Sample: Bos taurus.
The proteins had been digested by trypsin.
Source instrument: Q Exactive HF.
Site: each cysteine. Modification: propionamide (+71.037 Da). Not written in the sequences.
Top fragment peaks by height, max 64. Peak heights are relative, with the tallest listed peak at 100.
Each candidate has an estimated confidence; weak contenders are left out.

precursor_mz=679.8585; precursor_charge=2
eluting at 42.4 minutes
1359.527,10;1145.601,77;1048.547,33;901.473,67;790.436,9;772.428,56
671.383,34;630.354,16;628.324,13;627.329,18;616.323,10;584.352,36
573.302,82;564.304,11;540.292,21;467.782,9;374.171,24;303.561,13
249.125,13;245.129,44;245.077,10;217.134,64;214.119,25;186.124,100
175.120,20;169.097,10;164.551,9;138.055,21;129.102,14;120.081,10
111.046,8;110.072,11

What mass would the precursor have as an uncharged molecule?
1357.702 Da, where the mass equals 2 times (m/z − 1.00728).

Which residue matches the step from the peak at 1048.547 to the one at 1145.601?
The peaks are 97.054 apart, matching proline (P) with residue mass 97.053.

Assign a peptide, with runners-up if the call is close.
NVPFETSPQAIR - confident, 99%

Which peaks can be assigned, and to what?
120.081: immonium F, 175.120: y1, 186.124: a2, 214.119: b2, 217.134: internal PF-28, 245.129: internal PF, 374.171: internal PFE, 564.304: y10-18^2, 573.302: y10^2, 584.352: y5, 671.383: y6, 772.428: y7, 901.473: y8, 1048.547: y9, 1145.601: y10

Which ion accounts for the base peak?
m/z 186.124 is assigned as a2, that is, the first 2 residues (NV), charge 1+, minus CO.

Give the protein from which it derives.
Two pore channel 3 (TPC3, C4IXV8), residues 44 to 55.

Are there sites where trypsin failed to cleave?
Count: 0.

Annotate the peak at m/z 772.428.
The ion y7 gives the peak at m/z 772.428; it corresponds to the last 7 residues (TSPQAIR), charge 1+.